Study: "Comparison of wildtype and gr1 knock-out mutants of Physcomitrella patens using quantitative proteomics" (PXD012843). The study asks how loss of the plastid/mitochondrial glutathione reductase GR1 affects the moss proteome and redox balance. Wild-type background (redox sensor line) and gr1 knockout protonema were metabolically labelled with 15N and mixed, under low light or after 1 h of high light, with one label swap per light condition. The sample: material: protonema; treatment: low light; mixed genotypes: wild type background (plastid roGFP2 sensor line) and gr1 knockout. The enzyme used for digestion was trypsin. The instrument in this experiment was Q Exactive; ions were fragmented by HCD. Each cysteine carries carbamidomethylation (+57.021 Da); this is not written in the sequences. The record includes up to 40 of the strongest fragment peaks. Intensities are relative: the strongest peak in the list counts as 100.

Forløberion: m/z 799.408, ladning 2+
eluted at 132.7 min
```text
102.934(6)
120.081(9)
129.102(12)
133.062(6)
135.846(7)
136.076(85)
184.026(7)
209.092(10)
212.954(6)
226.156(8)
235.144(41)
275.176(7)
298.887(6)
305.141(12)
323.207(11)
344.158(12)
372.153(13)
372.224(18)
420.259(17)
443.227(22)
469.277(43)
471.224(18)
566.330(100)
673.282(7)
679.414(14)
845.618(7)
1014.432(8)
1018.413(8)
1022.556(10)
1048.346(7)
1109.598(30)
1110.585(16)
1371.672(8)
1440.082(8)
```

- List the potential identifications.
  EPYVSDLDLPPPKQ
ID confidence: very high, 99%
Next best: none close

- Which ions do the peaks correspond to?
  imm Y: 136.08
b2-H2O: 209.09
internal-PK: 226.16
internal-PPK: 323.21
b3-H2O: 372.15
y3: 372.22
internal-PPPK: 420.26
y4: 469.28
b4-H2O: 471.22
y5: 566.33
b6-H2O: 673.28
y6: 679.41
y9: 1022.56

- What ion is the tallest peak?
  The ion y5 accounts for m/z 566.330: the last 5 residues (PPPKQ), charge 1+.